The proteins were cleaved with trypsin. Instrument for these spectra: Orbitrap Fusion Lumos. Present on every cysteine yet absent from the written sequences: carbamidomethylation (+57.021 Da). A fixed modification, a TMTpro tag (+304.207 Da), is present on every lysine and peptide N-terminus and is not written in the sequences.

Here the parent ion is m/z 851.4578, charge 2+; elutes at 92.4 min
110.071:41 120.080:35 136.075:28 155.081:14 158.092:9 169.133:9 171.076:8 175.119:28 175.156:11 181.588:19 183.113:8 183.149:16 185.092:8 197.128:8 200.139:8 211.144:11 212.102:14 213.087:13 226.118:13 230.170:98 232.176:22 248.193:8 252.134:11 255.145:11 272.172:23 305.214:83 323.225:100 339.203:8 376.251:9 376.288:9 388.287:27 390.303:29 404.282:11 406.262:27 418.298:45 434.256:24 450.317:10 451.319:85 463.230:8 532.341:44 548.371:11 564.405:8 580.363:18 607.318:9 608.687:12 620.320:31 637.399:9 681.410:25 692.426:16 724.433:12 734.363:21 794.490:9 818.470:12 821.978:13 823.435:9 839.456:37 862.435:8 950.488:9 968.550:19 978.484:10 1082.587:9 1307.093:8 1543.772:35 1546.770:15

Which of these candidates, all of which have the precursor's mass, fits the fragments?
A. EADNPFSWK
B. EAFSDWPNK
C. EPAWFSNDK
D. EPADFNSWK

The answer is A.

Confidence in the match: 0.99
Peak assignments: 120.08 is imm(F) | 305.21 is cleaved tag | 406.26 is a1 | 434.26 is b1 | 451.32 is y1 | 620.32 is b3 | 637.40 is y2 | 724.43 is y3 | 734.36 is b4 | 950.49 is a6 | 968.55 is y5 | 978.48 is b6 | 1082.59 is y6